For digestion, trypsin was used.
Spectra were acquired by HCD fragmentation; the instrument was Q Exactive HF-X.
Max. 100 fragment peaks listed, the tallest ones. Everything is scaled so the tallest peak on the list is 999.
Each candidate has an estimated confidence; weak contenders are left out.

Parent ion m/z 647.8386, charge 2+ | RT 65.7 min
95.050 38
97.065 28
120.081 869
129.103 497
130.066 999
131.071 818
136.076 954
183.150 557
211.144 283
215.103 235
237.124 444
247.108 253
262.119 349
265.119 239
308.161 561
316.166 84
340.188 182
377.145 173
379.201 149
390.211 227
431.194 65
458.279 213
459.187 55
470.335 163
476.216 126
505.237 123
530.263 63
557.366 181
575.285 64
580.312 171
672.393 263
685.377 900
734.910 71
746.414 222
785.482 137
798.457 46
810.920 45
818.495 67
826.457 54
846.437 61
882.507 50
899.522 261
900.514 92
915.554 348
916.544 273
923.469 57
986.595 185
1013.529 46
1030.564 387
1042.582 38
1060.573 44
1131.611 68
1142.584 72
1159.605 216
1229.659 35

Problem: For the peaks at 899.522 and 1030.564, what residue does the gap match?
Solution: The distance between the peaks is 131.042, which fits the residue mass of methionine (M), 131.040.

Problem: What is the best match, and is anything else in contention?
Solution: YTMNLDSPLLK
Estimated confidence: very strong, 99%

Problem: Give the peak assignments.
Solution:
470.335 y(4)+
557.366 y(5)+
672.393 y(6)+
785.482 y(7)+
899.522 y(8)+
1030.564 y(9)+
1131.611 y(10)+
265.119 b(2)+
129.103 y(1)-H2O+
1013.529 y(9)-NH3+
247.108 b(2)-H2O+
237.124 a(2)+
136.076 imm Y
Likely co-fragmented peptide: VDFNVPIENGIIKDTNR (3+), giving b(2)+ 215.103, y(3)+ 390.211, b(4)+ 476.216, y(4)+ 505.237, b(5)+ 575.285, y(6)+ 746.414, y(10)+ 1159.605